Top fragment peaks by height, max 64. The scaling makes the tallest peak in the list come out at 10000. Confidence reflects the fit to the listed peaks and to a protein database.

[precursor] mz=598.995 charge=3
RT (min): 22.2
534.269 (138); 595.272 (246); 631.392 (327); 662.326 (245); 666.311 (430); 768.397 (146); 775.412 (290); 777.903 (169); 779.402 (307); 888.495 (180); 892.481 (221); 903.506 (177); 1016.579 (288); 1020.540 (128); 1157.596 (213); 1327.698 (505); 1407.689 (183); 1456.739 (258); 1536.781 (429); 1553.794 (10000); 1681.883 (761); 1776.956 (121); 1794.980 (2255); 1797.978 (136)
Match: LKPEGLHQLLAGFEDK (99%)
Share of listed intensity explained: 92%
Bond coverage: 10 of 15
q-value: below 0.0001
From protein: Inosine triphosphate pyrophosphatase (Itpa, Q9D892)
Residues: 95-110
Residues the ladder does not order: G5-L6, G12-K16
Ion assignments:
y5: 595.27
y6: 666.31
y7: 779.40
y8: 892.48
y9: 1020.54
y10: 1157.60
y12: 1327.70
y13: 1456.74
y14: 1553.79
y15: 1681.88
b8: 903.51
b9: 1016.58
y14-NH3: 1536.78
y14-H2O^2: 768.40
prec: 1794.98
int. PEGLH: 534.27
int. PEGLHQ: 662.33

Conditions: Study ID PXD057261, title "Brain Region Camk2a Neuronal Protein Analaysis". Sample organism: Mus musculus. Experimental condition: extract: BONCAT-labelled protein enrichment (DBCO beads). enzyme=trypsin. Mass spectrometer: timsTOF Pro.